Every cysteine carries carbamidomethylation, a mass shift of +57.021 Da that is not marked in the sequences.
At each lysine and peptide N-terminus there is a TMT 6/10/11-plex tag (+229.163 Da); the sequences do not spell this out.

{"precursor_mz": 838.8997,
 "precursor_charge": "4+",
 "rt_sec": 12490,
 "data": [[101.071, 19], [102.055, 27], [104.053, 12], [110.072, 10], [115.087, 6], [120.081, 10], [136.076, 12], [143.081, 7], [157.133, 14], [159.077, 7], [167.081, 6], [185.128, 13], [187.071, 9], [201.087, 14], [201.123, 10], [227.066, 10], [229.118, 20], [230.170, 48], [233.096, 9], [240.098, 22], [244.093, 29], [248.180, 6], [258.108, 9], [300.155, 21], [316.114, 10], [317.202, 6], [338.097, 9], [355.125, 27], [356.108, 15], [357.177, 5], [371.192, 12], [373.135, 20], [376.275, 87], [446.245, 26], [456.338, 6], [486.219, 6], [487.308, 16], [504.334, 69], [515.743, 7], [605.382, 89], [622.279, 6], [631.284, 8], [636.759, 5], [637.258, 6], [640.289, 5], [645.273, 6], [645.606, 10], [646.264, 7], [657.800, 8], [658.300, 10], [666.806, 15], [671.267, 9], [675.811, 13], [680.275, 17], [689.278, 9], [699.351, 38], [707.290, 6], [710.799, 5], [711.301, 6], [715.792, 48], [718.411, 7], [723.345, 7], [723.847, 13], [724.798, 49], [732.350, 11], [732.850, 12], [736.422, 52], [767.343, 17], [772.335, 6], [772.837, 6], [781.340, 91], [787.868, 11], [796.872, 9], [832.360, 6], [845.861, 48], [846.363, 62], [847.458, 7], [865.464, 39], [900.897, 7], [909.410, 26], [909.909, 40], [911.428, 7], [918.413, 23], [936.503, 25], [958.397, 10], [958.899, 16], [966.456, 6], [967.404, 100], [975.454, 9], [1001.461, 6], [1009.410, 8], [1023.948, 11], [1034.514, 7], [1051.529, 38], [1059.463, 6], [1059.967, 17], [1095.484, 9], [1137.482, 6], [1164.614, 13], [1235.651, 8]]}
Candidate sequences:
#1 SEPSS[Phospho]PDHGSSAIEQDLAALDAEMTQK, probability 0.55
#2 SEPS[Phospho]SPDHGSSAIEQDLAALDAEMTQK, probability 0.40
Localization is not certain.
Interpreted peaks (first sequence):
- immonium Q, 101.071
- immonium E, 102.055
- immonium M, 104.053
- immonium H, 110.072
- internal AA-CO, 115.087
- internal AA, 143.081
- internal AI-CO, 157.133
- internal SA, 159.077
- internal AI, 185.128
- internal DA, 187.071
- internal AE, 201.087
- internal DL-CO, 201.123
- internal DL, 229.118
- cleaved tag, 230.170
- internal MT, 233.096
- internal EQ-H2O, 240.098
- internal QD, 244.093
- internal EQ, 258.108
- internal DLA, 300.155
- internal DAE, 316.114
- b1, 317.202
- internal EQD-H2O, 355.125
- internal QDL, 357.177
- internal IEQ, 371.192
- internal EQD, 373.135
- y1, 376.275
- b2, 446.245
- internal IEQD, 486.219
- y2-NH3, 487.308
- y2, 504.334
- y3, 605.382
- b10-H2O^2, 636.759
- b10-H2O^2+i, 637.258
- b11-H3PO4^2, 640.289
- b12-H3PO4^2, 675.811
- b11-H2O^2, 680.275
- b11^2, 689.278
- b5-H3PO4, 699.351
- b12-H2O^2, 715.792
- y4-H2O, 718.411
- b12^2, 724.798
- b13-H3PO4^2, 732.350
- b13-H3PO4^2+i, 732.850
- y4, 736.422
- b13-H2O^2, 772.335
- b13-H2O^2+i, 772.837
- b13^2, 781.340
- b14-H3PO4^2, 796.872
- b14^2, 845.861
- b14^2+i, 846.363
- y5-H2O, 847.458
- y5, 865.464
- b7-H3PO4, 911.428
- b16-H3PO4^2, 918.413
- y6, 936.503
- b16-H2O^2, 958.397
- b16-NH3^2, 958.899
- b16^2, 967.404
- b7, 1009.410
- b17^2, 1023.948
- y7, 1051.529
- b18^2, 1059.463
- y8, 1164.614
- y9, 1235.651

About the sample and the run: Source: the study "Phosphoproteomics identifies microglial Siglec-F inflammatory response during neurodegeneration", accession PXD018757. The sample comes from Mus musculus. Sample details: method: TMT labelled, phosphopeptide enrichment, LC-MS/MS. For digestion, trypsin was used. The fragments were produced by HCD.